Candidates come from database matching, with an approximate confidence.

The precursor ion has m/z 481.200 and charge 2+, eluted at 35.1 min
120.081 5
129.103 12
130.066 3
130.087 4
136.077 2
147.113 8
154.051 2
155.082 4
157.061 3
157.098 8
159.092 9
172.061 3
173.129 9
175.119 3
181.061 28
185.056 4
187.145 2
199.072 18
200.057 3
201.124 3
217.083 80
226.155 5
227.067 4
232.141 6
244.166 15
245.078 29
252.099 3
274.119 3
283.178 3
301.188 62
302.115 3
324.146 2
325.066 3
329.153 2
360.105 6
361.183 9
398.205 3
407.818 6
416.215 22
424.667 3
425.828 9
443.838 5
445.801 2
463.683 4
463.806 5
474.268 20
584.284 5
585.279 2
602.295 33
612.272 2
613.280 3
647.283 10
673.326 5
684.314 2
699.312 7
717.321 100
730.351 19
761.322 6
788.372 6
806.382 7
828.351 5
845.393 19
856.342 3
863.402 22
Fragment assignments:
ion	m/z
y1-18	129.10
y1-17	130.09
y1	147.11
GP internal	155.08
immonium W	159.09
a2	217.08
y2-18	226.16
b2-18	227.07
y2	244.17
b2	245.08
DW-28 internal	274.12
y3-18	283.18
y3	301.19
DW internal	302.12
b3	360.11
y4-18	398.21
y4	416.22
y5-18	584.28
y5	602.30
y6-18	699.31
y6	717.32
y7-18	828.35
Best hit: DEDWDGPK - high, 99%
Modified residues: none
Elemental formula: C41H56N10O17
Theoretical neutral mass: 960.3825 Da
Matched intensity: 60%
Backbone bonds with an ion: 6 of 7
Taxon: Homo sapiens
Observed mass: 960.385 Da
Order taken from the database: D1-E2

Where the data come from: Sample organism: Homo sapiens. The fragmentation method was HCD.